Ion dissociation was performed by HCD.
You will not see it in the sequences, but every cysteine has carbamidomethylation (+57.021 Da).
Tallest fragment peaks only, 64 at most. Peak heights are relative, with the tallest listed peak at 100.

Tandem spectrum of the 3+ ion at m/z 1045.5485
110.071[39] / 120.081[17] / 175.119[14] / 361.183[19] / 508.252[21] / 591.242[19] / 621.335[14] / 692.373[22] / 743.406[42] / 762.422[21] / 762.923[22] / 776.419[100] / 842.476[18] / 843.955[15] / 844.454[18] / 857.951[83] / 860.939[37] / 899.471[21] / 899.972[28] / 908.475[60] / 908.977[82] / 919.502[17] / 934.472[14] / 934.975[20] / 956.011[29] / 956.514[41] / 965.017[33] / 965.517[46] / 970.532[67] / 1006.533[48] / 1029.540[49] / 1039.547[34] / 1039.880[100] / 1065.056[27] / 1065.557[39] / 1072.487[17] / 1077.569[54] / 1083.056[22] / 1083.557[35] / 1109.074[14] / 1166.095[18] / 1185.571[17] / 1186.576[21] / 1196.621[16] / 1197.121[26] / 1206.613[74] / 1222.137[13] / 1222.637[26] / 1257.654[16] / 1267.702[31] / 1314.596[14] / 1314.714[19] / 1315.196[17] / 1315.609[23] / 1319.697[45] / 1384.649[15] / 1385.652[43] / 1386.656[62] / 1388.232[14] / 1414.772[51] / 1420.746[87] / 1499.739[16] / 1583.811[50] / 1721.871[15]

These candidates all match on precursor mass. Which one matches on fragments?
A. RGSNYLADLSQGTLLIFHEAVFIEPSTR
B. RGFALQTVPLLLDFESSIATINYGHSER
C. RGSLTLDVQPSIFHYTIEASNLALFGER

Which one? C, RGSLTLDVQPSIFHYTIEASNLALFGER.

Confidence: 99%
Ions assigned:
110.07,imm H
120.08,imm F
175.12,y_1
361.18,y_3
508.25,y_4
621.34,y_5
692.37,y_6
743.41,b_7
776.42,b_14^2
842.48,b_8
857.95,b_15^2
860.94,y_15^2
899.47,b_16-H2O^2
899.97,b_16-H2O^2 13C
908.48,b_16^2
908.98,b_16^2 13C
919.50,y_8
934.47,y_16^2
934.98,y_16^2 13C
956.01,b_17-H2O^2
956.51,b_17-H2O^2 13C
965.02,b_17^2
965.52,b_17^2 13C
970.53,b_9
1006.53,y_9
1029.54,b_18^2
1039.55,precursor-H2O^3
1039.88,precursor-NH3^3
1065.06,b_19^2
1065.56,b_19^2 13C
1077.57,y_10
1083.06,y_19^2
1083.56,y_19^2 13C
1196.62,y_21^2
1197.12,y_21^2 13C
1206.61,y_11
1222.14,b_22^2
1222.64,b_22^2 13C
1257.65,b_23^2
1267.70,b_12
1319.70,y_12
1414.77,b_13
1420.75,y_13
1583.81,y_14